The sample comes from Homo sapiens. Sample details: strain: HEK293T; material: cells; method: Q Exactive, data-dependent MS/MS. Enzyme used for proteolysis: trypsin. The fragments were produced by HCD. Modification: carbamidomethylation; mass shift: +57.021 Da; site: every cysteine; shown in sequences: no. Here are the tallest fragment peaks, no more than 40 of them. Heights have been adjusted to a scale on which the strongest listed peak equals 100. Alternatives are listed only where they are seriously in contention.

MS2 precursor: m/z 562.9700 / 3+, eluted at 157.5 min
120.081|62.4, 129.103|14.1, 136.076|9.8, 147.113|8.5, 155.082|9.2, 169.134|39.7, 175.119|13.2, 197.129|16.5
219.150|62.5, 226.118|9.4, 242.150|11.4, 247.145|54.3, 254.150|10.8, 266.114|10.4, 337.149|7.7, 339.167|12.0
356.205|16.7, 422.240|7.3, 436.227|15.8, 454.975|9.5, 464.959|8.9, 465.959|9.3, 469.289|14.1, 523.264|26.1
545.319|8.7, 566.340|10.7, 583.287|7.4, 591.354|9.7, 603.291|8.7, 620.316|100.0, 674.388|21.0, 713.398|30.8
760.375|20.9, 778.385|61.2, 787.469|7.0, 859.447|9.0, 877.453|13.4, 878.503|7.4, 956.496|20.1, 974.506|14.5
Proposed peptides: {"VFLQGPAPVGTPSFNR": 0.99}
PTMs: none | Chemical formula: C78H119N21O21 | Error: -0.5 ppm | Intensity explained: 76% | Bond coverage: 8 of 15 | Species: Homo sapiens | Precursor neutral mass: 1685.888 Da
Fragment annotation: y(5) = 620.316, a(2) = 219.150, imm F = 120.081, y(7) = 778.385, b(2) = 247.145, PV-CO internal = 169.134, b(7) = 713.398, y(4) = 523.264, y(7)-H2O = 760.375, y(9)-H2O = 956.496, PV internal = 197.129, y(3) = 436.227, y(9) = 974.506, y(8) = 877.453, y(1) = 175.119, LQ internal = 242.150, PVG internal = 254.150, GPA internal = 226.118, GP internal = 155.082, y(8)-H2O = 859.447, y(5)-NH3 = 603.291, PAPVG internal = 422.240